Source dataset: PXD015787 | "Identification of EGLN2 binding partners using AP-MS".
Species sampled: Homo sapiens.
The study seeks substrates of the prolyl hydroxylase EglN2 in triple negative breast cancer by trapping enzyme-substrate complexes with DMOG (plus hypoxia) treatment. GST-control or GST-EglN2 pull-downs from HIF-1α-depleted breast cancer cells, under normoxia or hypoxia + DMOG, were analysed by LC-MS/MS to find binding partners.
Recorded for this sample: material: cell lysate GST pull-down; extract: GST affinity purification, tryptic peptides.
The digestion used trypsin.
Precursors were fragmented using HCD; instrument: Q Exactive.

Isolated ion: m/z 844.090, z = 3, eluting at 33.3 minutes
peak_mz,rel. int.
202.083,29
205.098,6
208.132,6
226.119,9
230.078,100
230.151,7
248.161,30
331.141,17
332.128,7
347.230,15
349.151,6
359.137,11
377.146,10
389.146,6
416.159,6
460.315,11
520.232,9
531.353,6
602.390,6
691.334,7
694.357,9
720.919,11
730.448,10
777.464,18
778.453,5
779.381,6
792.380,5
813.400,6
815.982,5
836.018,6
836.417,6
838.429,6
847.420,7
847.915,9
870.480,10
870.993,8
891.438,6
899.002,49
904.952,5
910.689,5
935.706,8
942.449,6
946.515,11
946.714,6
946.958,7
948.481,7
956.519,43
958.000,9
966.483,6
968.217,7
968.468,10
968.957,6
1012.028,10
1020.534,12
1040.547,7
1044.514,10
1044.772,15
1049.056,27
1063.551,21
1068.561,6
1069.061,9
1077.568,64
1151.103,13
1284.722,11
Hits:
1. (cam)-DGFGGQDGGELRPLQSEGAAALVTK (very low, 35%)
2. D(cam)GFGGQDGGELRPLQSEGAAALVTK (very low, 35%)
The site of the modification is ambiguous.
Neutral mass: 2529.248 Da
Ions assigned, taking the likeliest candidate:
230.078: b2
1077.568: y22^2
899.002: y18^2
956.519: y19^2
248.161: y2
202.083: a2
1049.056: y21^2
777.464: y15^2
347.230: y3
1151.103: y23^2
1020.534: y20^2
460.315: y4
946.515: y10
1284.722: y13
720.919: y14^2
359.137: b3-H2O
730.448: y8
377.146: b3
1012.028: y20-NH3^2
870.480: y17^2
1069.061: y22-NH3^2
230.151: y2-H2O
1040.547: y21-NH3^2
416.159: b4-H2O
838.429: p-NH3^3
602.390: y6
1068.561: y22-H2O^2
531.353: y5
205.098: internal-GF
349.151: a3